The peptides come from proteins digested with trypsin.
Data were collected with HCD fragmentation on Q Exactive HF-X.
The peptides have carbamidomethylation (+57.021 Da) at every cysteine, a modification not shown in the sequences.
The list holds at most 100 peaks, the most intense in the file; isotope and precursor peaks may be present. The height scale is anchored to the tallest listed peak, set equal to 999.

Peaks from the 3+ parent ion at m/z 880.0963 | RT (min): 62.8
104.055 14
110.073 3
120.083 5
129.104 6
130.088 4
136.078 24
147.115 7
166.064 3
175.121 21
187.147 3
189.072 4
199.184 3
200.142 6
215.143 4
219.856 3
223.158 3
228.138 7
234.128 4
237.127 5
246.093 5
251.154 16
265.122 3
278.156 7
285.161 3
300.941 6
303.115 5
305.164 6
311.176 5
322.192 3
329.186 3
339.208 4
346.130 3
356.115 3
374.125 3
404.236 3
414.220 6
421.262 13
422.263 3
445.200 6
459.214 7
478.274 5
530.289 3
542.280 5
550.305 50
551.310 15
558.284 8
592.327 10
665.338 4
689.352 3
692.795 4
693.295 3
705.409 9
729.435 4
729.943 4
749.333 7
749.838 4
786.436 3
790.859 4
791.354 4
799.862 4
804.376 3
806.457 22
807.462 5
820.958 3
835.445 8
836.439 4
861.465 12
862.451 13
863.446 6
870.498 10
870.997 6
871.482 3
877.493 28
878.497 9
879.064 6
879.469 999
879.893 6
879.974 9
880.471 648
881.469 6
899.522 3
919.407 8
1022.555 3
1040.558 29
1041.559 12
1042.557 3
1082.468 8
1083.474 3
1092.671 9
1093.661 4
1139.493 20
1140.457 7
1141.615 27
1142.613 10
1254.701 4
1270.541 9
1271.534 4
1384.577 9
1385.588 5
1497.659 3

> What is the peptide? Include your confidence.
* LHYQFDDYGMNLTYATLNSIMK [99%]

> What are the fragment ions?
104.055 -> Imm-M, 110.073 -> Imm-H, 120.083 -> Imm-F, 129.104 -> y1-H2O, 130.088 -> y1-NH3, 136.078 -> Imm-Y, 147.115 -> y1, 187.147 -> internal LT-CO, 189.072 -> internal GM, 200.142 -> internal NL-CO, 215.143 -> internal LT, 223.158 -> a2, 228.138 -> internal NL, 237.127 -> internal TY-CO, 246.093 -> internal MN, 251.154 -> b2, 265.122 -> internal TY, 278.156 -> y2, 303.115 -> internal GMN, 311.176 -> internal NLT-H2O, 329.186 -> internal NLT, 414.220 -> b3, 478.274 -> y4, 542.280 -> b4, 592.327 -> y5, 689.352 -> b5, 692.795 -> b11^2, 693.295 -> b11^2 isotope, 705.409 -> y6, 749.333 -> b12^2, 749.838 -> b12^2 isotope, 790.859 -> b13-H2O^2, 791.354 -> b13-H2O^2 isotope, 799.862 -> b13^2, 804.376 -> b6, 806.457 -> y7, 807.462 -> y7 isotope, 877.493 -> y8, 878.497 -> y8 isotope, 919.407 -> b7, 1022.555 -> y9-H2O, 1040.558 -> y9, 1041.559 -> y9 isotope, 1042.557 -> y9 2nd isotope, 1082.468 -> b8, 1083.474 -> b8 isotope, 1139.493 -> b9, 1141.615 -> y10, 1142.613 -> y10 isotope, 1254.701 -> y11, 1270.541 -> b10, 1271.534 -> b10 isotope, 1384.577 -> b11, 1385.588 -> b11 isotope, 1497.659 -> b12